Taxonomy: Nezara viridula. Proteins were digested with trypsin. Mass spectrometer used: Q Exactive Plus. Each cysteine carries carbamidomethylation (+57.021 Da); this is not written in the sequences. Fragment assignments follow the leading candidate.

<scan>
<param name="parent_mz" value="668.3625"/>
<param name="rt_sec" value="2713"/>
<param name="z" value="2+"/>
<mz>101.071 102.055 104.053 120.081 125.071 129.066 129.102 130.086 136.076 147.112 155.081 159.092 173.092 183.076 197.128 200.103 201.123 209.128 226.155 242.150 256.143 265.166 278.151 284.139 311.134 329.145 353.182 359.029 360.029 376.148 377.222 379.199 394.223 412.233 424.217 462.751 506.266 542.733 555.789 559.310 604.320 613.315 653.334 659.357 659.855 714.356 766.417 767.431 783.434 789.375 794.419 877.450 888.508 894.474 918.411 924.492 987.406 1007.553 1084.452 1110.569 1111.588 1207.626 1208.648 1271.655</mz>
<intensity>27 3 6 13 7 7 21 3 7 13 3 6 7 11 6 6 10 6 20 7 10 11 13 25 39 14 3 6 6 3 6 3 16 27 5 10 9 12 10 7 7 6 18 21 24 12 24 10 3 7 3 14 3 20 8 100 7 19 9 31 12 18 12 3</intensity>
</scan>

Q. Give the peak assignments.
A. y8 924.49; y9 1110.57; b3 412.23; internal PW 284.14; parent-NH3^2+ 659.86; parent-H2O^2+ 659.36; b2 226.16; y10 1207.63; b3-H2O 394.22; immonium F 120.08; y6 714.36; y8^2+ 462.75; internal PW-CO 256.14; y9^2+ 555.79; y10^2+ 604.32; y5 613.32; immonium W 159.09; b2-NH3 209.13

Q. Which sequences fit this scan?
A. {"KPWPLTFSFGR": "99%"}

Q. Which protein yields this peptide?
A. Fructose-bisphosphate aldolase (NEZAVI_LOCUS7784, A0A9P0H9V5), residues 294 to 304.